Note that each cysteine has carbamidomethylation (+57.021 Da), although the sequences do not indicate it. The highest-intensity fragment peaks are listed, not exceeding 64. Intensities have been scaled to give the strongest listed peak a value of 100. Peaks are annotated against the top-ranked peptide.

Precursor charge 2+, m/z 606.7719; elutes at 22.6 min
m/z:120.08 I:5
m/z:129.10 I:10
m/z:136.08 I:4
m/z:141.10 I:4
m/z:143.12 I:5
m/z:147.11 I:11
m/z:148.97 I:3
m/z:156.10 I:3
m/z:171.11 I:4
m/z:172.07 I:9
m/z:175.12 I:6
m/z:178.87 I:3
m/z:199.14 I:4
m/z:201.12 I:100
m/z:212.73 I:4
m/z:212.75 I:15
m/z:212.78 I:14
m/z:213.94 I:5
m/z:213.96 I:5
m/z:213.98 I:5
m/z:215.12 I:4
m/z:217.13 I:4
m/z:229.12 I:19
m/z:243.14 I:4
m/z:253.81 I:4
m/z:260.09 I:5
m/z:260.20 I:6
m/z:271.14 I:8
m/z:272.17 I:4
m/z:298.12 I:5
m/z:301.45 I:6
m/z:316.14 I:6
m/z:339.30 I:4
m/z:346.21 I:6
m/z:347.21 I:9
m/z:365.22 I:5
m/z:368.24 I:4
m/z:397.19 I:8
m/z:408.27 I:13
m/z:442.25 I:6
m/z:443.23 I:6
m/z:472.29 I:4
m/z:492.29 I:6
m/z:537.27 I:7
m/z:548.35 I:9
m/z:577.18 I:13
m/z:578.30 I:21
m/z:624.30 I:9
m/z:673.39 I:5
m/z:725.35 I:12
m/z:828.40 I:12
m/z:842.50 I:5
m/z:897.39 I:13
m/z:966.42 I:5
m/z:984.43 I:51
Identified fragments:
F immonium: 120.08
y1-H2O: 129.10
y1: 147.11
a2: 201.12
b2: 229.12
SGD internal: 260.09
y3: 365.22
y5: 537.27
y6: 624.30
y7: 725.35
y9: 897.39
y10-H2O: 966.42
y10: 984.43
Proposed peptide: DISGDTSGDFAK
Est. probability: 99%
Elemental formula: C50H77N13O22; Calculated mass: 1211.5306 Da; Bond coverage: 7 of 11; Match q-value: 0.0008; Source protein: Annexin (anxa2b, A8E5G1); Measured neutral mass: 1211.529 Da; Residues the ladder does not order: D1-I2, G4-D5, G8-D9, F10-A11

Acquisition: Sample organism: Danio rerio. Conditions of this sample: material: gastrointestinal tract. The protease used was trypsin. Fragmentation by HCD; spectra measured on Q Exactive HF.